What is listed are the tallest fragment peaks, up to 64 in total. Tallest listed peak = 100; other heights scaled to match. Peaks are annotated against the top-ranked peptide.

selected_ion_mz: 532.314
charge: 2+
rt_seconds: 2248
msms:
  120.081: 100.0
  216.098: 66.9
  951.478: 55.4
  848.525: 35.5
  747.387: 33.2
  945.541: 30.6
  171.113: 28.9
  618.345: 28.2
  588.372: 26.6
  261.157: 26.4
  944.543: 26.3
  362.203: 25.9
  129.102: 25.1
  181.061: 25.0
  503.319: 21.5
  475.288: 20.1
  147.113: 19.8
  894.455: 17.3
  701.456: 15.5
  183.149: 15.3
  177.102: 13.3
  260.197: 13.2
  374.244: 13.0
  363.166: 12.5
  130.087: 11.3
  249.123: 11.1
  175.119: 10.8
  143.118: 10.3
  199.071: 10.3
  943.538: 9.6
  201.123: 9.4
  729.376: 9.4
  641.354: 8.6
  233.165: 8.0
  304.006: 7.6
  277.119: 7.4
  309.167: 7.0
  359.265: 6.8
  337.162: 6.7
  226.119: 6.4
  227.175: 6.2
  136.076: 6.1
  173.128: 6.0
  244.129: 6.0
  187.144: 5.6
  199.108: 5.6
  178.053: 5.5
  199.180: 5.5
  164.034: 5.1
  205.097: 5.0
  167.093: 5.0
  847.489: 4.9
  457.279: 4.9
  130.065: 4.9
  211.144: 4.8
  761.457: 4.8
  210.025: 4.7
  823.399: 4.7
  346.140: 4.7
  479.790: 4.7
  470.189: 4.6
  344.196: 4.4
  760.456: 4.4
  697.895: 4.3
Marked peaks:
147.113	y1
261.157	y2
362.203	y3
475.288	y4
588.372	y5
701.456	y6
848.525	y7
216.098	b2
363.166	b3
129.102	y1-H2O
130.087	y1-NH3
244.129	y2-NH3
344.196	y3-H2O
457.279	y4-H2O
479.790	y8-H2O^2
199.071	b2-NH3
346.140	b3-NH3
199.180	int. LL-CO
227.175	int. LL
374.244	int. FLL
120.081	imm F
Putative IDs:
1) SQFLLLTNK | 99%
Calculated monoisotopic mass: 1062.6073 Da
Explained intensity: 46%
Protein's organism: Homo sapiens
Measured neutral mass: 1062.613 Da
Order not fixed by the main ion series: S1-Q2
Probably co-isolated: LGFEDGSVLK (2+, m/z 532.79): b2 171.113, y2 260.197, y3 359.265, y5 503.319, y6 618.345, y7 747.387, y8 894.455, y9 951.478

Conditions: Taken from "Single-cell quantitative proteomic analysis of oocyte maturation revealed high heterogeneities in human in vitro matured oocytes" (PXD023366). The sample was obtained from Homo sapiens. Sample conditions: material: oocyte (single cell); time: metaphase II; treatment: in vitro maturation. Proteolysis: trypsin. Run on Q Exactive HF, fragmented with HCD.